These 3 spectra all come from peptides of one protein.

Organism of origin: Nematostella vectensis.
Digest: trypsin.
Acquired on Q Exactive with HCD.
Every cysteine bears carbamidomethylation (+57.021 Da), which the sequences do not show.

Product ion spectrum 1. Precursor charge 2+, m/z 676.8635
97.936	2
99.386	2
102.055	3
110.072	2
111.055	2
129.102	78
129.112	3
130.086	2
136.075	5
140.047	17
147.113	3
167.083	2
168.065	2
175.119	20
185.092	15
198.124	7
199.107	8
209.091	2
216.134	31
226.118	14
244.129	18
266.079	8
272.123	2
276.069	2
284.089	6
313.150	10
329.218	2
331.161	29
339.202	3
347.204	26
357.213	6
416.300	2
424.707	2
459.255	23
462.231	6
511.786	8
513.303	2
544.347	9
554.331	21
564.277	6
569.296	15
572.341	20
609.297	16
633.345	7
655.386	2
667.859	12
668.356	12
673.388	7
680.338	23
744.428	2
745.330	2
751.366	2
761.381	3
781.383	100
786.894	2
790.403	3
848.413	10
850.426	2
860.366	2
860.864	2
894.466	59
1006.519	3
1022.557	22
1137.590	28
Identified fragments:
m/z 175.119: y1 +R
m/z 347.204: y3 +AT
m/z 462.231: y4 +D
m/z 609.297: y5 +F
m/z 680.338: y6 +A
m/z 781.383: y7 +T
m/z 894.466: y8 +I
m/z 1022.557: y9 +K
m/z 511.786: y9 2+
m/z 1137.590: y10 +D
m/z 569.296: y10 2+
m/z 633.345: y11 2+ +K
m/z 216.134: b2 +SK
m/z 331.161: b3 +D
m/z 459.255: b4 +K
m/z 572.341: b5 +I
m/z 673.388: b6 +T
m/z 744.428: b7 +A
m/z 1006.519: b9 +FD
m/z 198.124: b2-H2O
m/z 199.107: b2-NH3
m/z 313.150: b3-H2O
m/z 554.331: b5-H2O
m/z 544.347: a5
m/z 667.859: precursor-H2O 2+
m/z 244.129: internal-KD
m/z 357.213: internal-DKI
m/z 129.112: R immonium
m/z 668.356: precursor-H2O 2+ isotope
Putative IDs:
  SKDKITAFDATR [99%]

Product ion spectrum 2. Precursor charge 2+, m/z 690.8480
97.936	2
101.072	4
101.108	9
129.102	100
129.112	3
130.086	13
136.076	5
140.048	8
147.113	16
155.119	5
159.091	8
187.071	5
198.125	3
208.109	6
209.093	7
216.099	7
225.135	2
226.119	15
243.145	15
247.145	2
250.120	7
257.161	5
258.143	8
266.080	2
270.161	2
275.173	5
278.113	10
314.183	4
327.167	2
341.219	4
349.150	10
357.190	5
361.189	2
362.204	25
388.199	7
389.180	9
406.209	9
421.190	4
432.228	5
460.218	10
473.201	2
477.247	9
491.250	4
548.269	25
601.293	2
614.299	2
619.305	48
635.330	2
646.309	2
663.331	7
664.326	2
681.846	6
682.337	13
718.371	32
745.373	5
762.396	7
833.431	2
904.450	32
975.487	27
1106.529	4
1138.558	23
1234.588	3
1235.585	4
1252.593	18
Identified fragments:
m/z 147.113: y1 +K
m/z 275.173: y2 +Q
m/z 362.204: y3 +S
m/z 491.250: y4 +E
m/z 548.269: y5 +G
m/z 619.305: y6 +A
m/z 718.371: y7 +V
m/z 904.450: y8 +W
m/z 975.487: y9 +A
m/z 1138.558: y10 +Y
m/z 1252.593: y11 +N
m/z 243.145: b2 +KN
m/z 406.209: b3 +Y
m/z 477.247: b4 +A
m/z 663.331: b5 +W
m/z 762.396: b6 +V
m/z 833.431: b7 +A
m/z 1106.529: b10 +GES
m/z 1234.588: b11 +Q
m/z 129.102: y1-H2O
m/z 130.086: y1-NH3
m/z 257.161: y2-H2O
m/z 258.143: y2-NH3
m/z 601.293: y6-H2O
m/z 1235.585: y11-NH3
m/z 225.135: b2-H2O
m/z 226.119: b2-NH3
m/z 388.199: b3-H2O
m/z 389.180: b3-NH3
m/z 460.218: b4-NH3
m/z 745.373: b6-NH3
m/z 101.108: a1
m/z 635.330: a5
m/z 681.846: precursor-H2O 2+
m/z 682.337: precursor-NH3 2+
m/z 187.071: internal-GE
m/z 216.099: internal-SQ
m/z 250.120: internal-NY-CO
m/z 278.113: internal-NY
m/z 349.150: internal-NYA
m/z 357.190: internal-AWV
m/z 421.190: internal-YAW
m/z 101.072: Q immonium
m/z 136.076: Y immonium
m/z 159.091: W immonium
Putative IDs:
  KNYAWVAGESQK [99%]

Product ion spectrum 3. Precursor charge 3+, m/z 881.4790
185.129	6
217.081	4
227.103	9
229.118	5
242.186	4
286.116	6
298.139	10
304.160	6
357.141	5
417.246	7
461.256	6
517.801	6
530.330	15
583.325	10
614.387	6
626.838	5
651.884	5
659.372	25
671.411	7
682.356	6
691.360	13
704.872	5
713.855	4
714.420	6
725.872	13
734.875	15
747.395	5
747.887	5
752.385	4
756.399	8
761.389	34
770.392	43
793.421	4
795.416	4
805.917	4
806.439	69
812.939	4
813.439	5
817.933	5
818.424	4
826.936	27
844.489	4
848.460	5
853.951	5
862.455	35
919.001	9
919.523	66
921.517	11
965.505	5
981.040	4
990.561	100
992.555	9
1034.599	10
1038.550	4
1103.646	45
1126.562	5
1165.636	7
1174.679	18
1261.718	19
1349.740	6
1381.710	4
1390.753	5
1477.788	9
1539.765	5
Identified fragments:
m/z 304.160: y2 +ER
m/z 417.246: y3 +I
m/z 530.330: y4 +I
m/z 659.372: y5 +E
m/z 806.439: y6 +F
m/z 919.523: y7 +I
m/z 990.561: y8 +A
m/z 1103.646: y9 +I
m/z 1174.679: y10 +A
m/z 1261.718: y11 +S
m/z 1390.753: y12 +E
m/z 1477.788: y13 +S
m/z 242.186: b2 +KI
m/z 921.517: b8
m/z 461.256: b8 2+
m/z 1034.599: b9 +I
m/z 517.801: b9 2+
m/z 1165.636: b10 +M
m/z 583.325: b10 2+
m/z 626.838: b11 2+ +S
m/z 1381.710: b12 +E
m/z 691.360: b12 2+
m/z 734.875: b13 2+ +S
m/z 1539.765: b14 +A
m/z 770.392: b14 2+
m/z 826.936: b15 2+ +I
m/z 862.455: b16 2+ +A
m/z 919.001: b17 2+ +I
m/z 682.356: b12-H2O 2+
m/z 725.872: b13-H2O 2+
m/z 761.389: b14-H2O 2+
m/z 817.933: b15-H2O 2+
m/z 818.424: b15-NH3 2+
m/z 185.129: internal-AI
m/z 217.081: internal-SE
m/z 229.118: internal-LD
Putative IDs:
  KIGKHELDIMSESAIAIFEIIER [99%]

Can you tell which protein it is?
PurE domain-containing protein (NEMVEDRAFT_v1g142804, A7T273).

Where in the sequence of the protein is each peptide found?
SKDKITAFDATR (31-42), KIGKHELDIMSESAIAIFEIIER (154-176), KNYAWVAGESQK (245-256).

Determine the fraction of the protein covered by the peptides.
The coverage comes to 47 of 421 residues, or 11%.